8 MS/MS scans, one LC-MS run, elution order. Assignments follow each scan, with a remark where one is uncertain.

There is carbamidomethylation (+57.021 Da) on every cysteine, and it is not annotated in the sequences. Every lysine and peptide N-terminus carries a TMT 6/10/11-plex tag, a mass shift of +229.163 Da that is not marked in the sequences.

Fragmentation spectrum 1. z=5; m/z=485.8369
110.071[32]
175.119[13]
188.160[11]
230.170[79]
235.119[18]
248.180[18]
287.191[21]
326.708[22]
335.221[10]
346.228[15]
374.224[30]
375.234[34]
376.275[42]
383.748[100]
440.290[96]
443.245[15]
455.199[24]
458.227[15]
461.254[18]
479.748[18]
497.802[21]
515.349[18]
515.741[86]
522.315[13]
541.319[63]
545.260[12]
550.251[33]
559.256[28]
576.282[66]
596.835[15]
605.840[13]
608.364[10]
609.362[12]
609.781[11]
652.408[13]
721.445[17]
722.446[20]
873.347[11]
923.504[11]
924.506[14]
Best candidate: GSSDGRGS[+79.9663]DSESDLPHRK
Conf.: 0.95
Modifications: phosphorylation on S8; Precursor error: +1.8 ppm; Organism: Homo sapiens; Measured neutral mass: 2424.148 Da
Interpreted peaks: 376.275 y1 +K; 335.221 y3²⁺ +HR; 383.748 y4²⁺ +P; 440.290 y5²⁺ +L; 497.802 y6²⁺ +D; 541.319 y7²⁺ +S; 605.840 y8²⁺ +E; 287.191 b1 +G; 374.224 b2 +S; 461.254 b3 +S; 576.282 b4 +D; 515.349 y2-NH3; 652.408 y3-NH3; 326.708 y3-NH3²⁺; 375.234 y4-NH3²⁺; 596.835 y8-H2O²⁺; 443.245 b3-H2O; 458.227 b8-H3PO4²⁺; 515.741 b9-H3PO4²⁺; 559.256 b10-H3PO4²⁺; 346.228 a2; 235.119 PH internal; 110.071 H immonium; 230.170 cleaved tag

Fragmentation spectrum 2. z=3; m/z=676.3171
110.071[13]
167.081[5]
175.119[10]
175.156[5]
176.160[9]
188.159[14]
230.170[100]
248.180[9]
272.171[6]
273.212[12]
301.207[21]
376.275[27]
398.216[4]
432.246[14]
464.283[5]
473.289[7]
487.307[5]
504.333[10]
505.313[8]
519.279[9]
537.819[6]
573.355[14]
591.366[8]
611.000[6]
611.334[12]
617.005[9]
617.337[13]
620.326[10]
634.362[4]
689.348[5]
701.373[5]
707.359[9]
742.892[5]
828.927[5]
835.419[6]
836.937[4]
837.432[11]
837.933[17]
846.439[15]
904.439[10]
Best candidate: AMSTSQS[+79.9663]PT[+79.9663]RSQK
Conf.: 0.75
Could also be: AMSTSQS[+79.9663]PTRS[+79.9663]QK (0.20)
Too few site-determining ions to place the modification firmly.
Organism: Homo sapiens; Measured neutral mass: 2025.929 Da
Interpreted peaks for the first candidate: 376.275 y1 +K; 504.333 y2 +Q; 591.366 y3 +S; 301.207 b1 +A; 432.246 b2 +M; 519.279 b3 +S; 620.326 b4 +T; 707.359 b5 +S; 835.419 b6 +Q; 487.307 y2-NH3; 573.355 y3-H2O; 464.283 y6-H3PO4²⁺; 689.348 b5-H2O; 904.439 b7-H3PO4; 273.212 a1; 230.170 cleaved tag

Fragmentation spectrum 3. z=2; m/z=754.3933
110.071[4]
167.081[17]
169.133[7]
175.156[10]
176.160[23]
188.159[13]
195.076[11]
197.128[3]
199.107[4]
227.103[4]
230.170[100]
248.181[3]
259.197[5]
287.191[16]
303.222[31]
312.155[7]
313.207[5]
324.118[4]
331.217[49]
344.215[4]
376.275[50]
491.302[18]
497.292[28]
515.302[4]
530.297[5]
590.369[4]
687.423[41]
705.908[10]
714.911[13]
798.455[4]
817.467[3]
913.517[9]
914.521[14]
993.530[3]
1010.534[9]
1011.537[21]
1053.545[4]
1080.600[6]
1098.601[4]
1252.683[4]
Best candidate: TPS[+79.9663]PEPVDK
Conf.: 0.99
Modifications: phosphorylation on S3; Precursor error: -1.1 ppm; Organism: Homo sapiens; Measured neutral mass: 1506.772 Da
Interpreted peaks: 376.275 y1 +K; 491.302 y2 +D; 590.369 y3 +V; 687.423 y4 +P; 344.215 y4²⁺; 913.517 y6 +PE; 331.217 b1 +T; 798.455 y5-H2O; 497.292 b3-H3PO4; 303.222 a1; 169.133 PV-CO internal; 197.128 PV internal; 199.107 PE-CO internal; 227.103 PE internal; 312.155 PVD internal; 230.170 cleaved tag

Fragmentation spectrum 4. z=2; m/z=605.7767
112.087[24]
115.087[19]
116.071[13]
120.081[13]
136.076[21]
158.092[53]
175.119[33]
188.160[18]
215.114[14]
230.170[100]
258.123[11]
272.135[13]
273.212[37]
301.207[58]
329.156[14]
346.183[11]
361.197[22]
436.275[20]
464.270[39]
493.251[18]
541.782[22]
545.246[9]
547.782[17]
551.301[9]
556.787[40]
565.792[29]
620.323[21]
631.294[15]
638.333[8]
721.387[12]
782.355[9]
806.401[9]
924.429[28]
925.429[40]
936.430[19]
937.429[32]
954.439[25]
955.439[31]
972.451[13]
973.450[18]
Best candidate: AYSS[+79.9663]FGGGR
Conf.: 0.98
Modifications: phosphorylation on S4; Precursor error: +0.5 ppm; Organism: Homo sapiens; Measured neutral mass: 1209.539 Da
Interpreted peaks: 175.119 y1 +R; 346.183 y4 +GGG; 493.251 y5 +F; 301.207 b1 +A; 464.270 b2 +Y; 551.301 b3 +S; 158.092 y1-NH3; 215.114 y2-NH3; 272.135 y3-NH3; 329.156 y4-NH3; 620.323 b4-H3PO4; 273.212 a1; 436.275 a2; 556.787 parent-H3PO4²⁺; 112.087 R-NH3 immonium; 120.081 F immonium; 136.076 Y immonium; 230.170 cleaved tag

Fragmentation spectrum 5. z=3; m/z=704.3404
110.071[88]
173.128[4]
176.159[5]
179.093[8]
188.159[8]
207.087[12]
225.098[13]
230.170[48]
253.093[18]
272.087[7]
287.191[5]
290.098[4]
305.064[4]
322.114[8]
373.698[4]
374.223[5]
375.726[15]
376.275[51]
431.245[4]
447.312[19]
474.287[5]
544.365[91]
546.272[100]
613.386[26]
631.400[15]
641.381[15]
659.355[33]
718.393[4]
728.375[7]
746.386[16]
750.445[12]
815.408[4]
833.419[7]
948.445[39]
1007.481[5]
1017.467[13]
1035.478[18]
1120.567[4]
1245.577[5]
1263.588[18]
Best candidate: GSGDISSDSIDHS[+79.9663]PAK
Conf.: 0.99
Modifications: phosphorylation on S13; Precursor error: +0.4 ppm; Organism: Homo sapiens; Measured neutral mass: 2109.999 Da
Interpreted peaks: 376.275 y1 +K; 447.312 y2 +A; 544.365 y3 +P; 287.191 b1 +G; 374.223 b2 +S; 431.245 b3 +G; 546.272 b4 +D; 659.355 b5 +I; 746.386 b6 +S; 833.419 b7 +S; 948.445 b8 +D; 1035.478 b9 +S; 1263.588 b11 +ID; 613.386 y4-H3PO4; 750.445 y5-H3PO4; 375.726 y5-H3PO4²⁺; 728.375 b6-H2O; 815.408 b7-H2O; 1017.467 b9-H2O; 1245.577 b11-H2O; 718.393 a6; 1007.481 a9; 225.098 DH-CO internal; 253.093 DH internal; 272.087 SSD-H2O internal; 290.098 SSD internal; 305.064 HS[+79.9663] internal; 110.071 H immonium; 230.170 cleaved tag

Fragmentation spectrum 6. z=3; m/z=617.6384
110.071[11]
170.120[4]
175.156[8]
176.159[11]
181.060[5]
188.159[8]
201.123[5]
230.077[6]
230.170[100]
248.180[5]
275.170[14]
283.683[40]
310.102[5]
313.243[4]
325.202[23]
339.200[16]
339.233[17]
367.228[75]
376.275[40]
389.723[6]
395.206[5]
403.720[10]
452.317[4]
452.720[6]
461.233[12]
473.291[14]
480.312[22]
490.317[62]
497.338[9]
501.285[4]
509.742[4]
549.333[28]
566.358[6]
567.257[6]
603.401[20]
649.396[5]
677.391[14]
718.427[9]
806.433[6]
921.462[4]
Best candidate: HLS[+79.9663]QEDNDLNK
Conf.: 0.99
Modifications: phosphorylation on S3; Precursor error: -2.3 ppm; Organism: Homo sapiens; Measured neutral mass: 1849.893 Da
Interpreted peaks: 376.275 y1 +K; 490.317 y2 +N; 603.401 y3 +L; 718.427 y4 +D; 367.228 b1 +H; 480.312 b2 +L; 473.291 y2-NH3; 549.333 b3-H3PO4; 275.170 b3-H3PO4²⁺; 677.391 b4-H3PO4; 339.200 b4-H3PO4²⁺; 806.433 b5-H3PO4; 403.720 b5-H3PO4²⁺; 921.462 b6-H3PO4; 461.233 b6-H3PO4²⁺; 339.233 a1; 452.317 a2; 230.077 DN internal; 110.071 H immonium; 230.170 cleaved tag

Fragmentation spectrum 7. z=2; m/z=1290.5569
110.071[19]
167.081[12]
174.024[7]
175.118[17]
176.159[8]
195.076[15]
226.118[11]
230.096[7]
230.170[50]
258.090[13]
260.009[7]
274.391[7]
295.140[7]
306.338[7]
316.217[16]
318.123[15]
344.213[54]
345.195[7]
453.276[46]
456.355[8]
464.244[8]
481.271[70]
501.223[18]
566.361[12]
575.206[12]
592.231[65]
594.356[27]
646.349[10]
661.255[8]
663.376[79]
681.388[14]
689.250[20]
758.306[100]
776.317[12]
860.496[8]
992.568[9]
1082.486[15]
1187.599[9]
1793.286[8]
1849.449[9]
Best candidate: NHLSPQQGGAT[+79.9663]PQVPS[+79.9663]PCCR
Conf.: 0.85
Modifications: phosphorylation on T11 and phosphorylation on S16; Precursor error: -0.9 ppm; Organism: Homo sapiens; Measured neutral mass: 2579.099 Da
Interpreted peaks: 175.118 y1 +R; 592.231 y4 +PCC; 344.213 b1 +N; 481.271 b2 +H; 594.356 b3 +L; 681.388 b4 +S; 318.123 y2-NH3; 575.206 y4-NH3; 661.255 y5-H3PO4; 758.306 y6-H3PO4; 1082.486 y9-H3PO4; 464.244 b2-NH3; 663.376 b4-H2O; 316.217 a1; 453.276 a2; 566.361 a3; 226.118 PQ internal; 230.096 PC-CO internal; 258.090 PC internal; 110.071 H immonium; 230.170 cleaved tag

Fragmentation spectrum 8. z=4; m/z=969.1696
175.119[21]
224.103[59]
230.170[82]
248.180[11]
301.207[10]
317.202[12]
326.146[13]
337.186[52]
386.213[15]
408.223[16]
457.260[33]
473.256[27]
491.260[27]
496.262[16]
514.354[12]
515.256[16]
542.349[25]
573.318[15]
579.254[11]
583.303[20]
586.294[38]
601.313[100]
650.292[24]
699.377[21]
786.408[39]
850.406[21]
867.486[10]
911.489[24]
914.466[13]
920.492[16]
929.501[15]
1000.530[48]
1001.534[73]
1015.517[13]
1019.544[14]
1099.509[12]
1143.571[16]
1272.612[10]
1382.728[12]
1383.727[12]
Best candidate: SSS[+79.9663]QPSSCCSDPSKPGGNVEGAT[+79.9663]QSLAEQM[+15.9949]R
Conf.: 0.15
Could also be: SSSQPS[+79.9663]SCCSDPSKPGGNVEGAT[+79.9663]QSLAEQM[+15.9949]R (0.10); SSSQPSS[+79.9663]CCSDPSKPGGNVEGAT[+79.9663]QSLAEQM[+15.9949]R (0.10); SS[+79.9663]SQPSSCCSDPSKPGGNVEGAT[+79.9663]QSLAEQM[+15.9949]R (0.05)
Too few site-determining ions to place the modification firmly.
Measured neutral mass: 3872.649 Da
Interpreted peaks for the first candidate: 175.119 y1 +R; 579.254 y4 +EQM[+15.9949]; 650.292 y5 +A; 850.406 y7 +SL; 317.202 b1 +S; 386.213 y3-CH4SO; 515.256 y4-CH4SO; 586.294 y5-CH4SO; 699.377 y6-CH4SO; 786.408 y7-CH4SO; 914.466 y8-CH4SO; 473.256 b3-H3PO4; 601.313 b4-H3PO4; 326.146 PGGN internal; 542.349 PSK internal; 230.170 cleaved tag

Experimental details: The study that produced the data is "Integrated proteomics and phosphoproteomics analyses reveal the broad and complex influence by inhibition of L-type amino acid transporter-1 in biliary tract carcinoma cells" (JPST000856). The sample material stems from Homo sapiens. Conditions of this sample: strain: KKU-100; material: biliary tract cancer cells; extract: IMAC phosphopeptide enrichment. Digestion: trypsin. Acquisition instrument: Q Exactive.